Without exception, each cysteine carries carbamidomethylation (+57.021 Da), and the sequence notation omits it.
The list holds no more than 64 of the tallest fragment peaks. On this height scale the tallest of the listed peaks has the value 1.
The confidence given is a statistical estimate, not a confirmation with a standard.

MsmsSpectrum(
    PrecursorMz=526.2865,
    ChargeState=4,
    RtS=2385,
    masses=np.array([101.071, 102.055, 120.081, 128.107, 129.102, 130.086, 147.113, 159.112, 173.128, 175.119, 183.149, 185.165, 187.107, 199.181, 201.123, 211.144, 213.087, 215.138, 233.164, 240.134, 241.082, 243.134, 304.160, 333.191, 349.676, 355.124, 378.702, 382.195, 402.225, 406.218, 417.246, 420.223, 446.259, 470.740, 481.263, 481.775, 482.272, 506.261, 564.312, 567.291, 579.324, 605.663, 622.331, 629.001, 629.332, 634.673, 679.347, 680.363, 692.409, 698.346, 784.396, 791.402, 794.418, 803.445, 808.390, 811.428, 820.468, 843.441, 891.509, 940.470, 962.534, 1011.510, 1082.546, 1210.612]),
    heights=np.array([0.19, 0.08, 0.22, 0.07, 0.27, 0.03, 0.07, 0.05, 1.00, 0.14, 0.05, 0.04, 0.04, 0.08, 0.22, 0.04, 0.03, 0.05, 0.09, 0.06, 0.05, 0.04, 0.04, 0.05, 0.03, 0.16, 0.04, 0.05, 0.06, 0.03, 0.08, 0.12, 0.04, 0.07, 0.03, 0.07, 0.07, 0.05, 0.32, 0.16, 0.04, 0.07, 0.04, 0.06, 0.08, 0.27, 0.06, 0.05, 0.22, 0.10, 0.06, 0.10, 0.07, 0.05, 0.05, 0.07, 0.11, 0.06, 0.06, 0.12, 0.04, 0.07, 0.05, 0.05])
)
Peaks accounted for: {"101.07": "Q immonium", "102.06": "E immonium", "120.08": "F immonium", "159.11": "int VS-28", "173.13": "a2", "175.12": "y1", "187.11": "int VS", "201.12": "b2", "213.09": "int PD", "215.14": "int LE-28", "243.13": "int LE", "304.16": "y2", "402.23": "y10^3+", "417.25": "y3", "446.26": "y7^2+", "481.78": "y8^2+", "482.27": "int PDRL", "564.31": "y4", "605.66": "y15^3+", "634.67": "y16^3+", "692.41": "y5", "803.45": "y6-17", "820.47": "y6", "843.44": "b15^2+", "891.51": "y7", "962.53": "y8"}
Candidates:
#1 TVSPDRLELEAAQKFLER	99%
Chemical formula: C92H152N26O30
Bonds covered: 11 of 17
Protein: Importin subunit beta-1 (KPNB1, Q14974)
Location: 10-27
Protein's organism: Homo sapiens
Precursor neutral mass: 2101.117 Da
Residues the ladder does not order: T1-V2, P4-E8, L9-E10

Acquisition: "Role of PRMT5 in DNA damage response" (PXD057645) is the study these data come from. The sample material stems from Homo sapiens. Sample conditions: treatment: untreated. The enzyme used for digestion was trypsin. The spectra come from Orbitrap Exploris 240, and fragmentation was by HCD.